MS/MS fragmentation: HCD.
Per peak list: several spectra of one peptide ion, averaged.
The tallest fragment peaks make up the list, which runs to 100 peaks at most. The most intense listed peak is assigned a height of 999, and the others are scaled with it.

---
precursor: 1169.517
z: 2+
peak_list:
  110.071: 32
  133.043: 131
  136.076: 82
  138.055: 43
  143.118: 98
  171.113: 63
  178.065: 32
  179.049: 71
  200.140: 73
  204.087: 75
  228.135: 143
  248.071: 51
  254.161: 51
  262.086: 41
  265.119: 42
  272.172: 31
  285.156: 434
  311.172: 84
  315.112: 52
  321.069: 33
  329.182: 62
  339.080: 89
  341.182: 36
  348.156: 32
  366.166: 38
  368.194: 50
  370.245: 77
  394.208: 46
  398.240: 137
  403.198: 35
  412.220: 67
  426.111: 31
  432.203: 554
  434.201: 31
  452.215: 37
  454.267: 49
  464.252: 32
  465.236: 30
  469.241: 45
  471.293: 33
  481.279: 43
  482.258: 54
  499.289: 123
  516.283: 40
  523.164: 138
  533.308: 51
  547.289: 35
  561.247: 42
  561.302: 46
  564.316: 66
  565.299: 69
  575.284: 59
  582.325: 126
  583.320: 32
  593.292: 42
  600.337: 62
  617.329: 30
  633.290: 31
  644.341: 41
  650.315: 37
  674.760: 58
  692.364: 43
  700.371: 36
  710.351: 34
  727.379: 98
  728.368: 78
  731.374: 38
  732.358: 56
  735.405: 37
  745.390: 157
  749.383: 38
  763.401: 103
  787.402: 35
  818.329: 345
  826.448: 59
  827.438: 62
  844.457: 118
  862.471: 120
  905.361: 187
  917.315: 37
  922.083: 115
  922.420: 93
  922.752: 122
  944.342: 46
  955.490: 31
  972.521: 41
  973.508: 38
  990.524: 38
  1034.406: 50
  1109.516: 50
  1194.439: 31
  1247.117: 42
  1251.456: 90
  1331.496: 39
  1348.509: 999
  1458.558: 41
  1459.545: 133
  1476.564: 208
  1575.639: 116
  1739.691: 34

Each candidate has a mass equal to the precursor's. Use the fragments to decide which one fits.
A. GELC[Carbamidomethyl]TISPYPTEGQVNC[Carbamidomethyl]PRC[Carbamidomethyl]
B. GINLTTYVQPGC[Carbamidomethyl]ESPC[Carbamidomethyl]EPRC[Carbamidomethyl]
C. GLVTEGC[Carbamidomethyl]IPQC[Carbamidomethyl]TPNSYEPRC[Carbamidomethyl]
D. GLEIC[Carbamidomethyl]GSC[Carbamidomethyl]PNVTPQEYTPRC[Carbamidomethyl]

Option: B; peptide: GINLTTYVQPGC[Carbamidomethyl]ESPC[Carbamidomethyl]EPRC[Carbamidomethyl].

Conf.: secure
Matched peaks:
imm C(cam)	133.043
imm Y	136.076
a2	143.118
b2	171.113
y1	179.049
int IN-CO	200.140
int IN	228.135
int PR	254.161
int TY	265.119
b3	285.156
int NLT-H2O	311.172
int PGC[Carbamidomethyl]	315.112
int NLT	329.182
int TTY-H2O	348.156
int TTY	366.166
a4	370.245
b4	398.240
y3	432.203
int TTYV	465.236
a5	471.293
b5-H2O	481.279
b5-NH3	482.258
b5	499.289
y4	561.247
b6-H2O	582.325
b6-H2O 13C	583.320
b6	600.337
y11++	674.760
a7	735.405
b7-H2O	745.390
b7	763.401
y6	818.329
b8-H2O	844.457
b8	862.471
y7	905.361
b9-H2O	972.521
b9-NH3	973.508
b9	990.524
y8	1034.406
y9	1194.439
y10	1251.456
y11	1348.509
y12-H2O	1458.558
y12-NH3	1459.545
y12	1476.564
y13	1575.639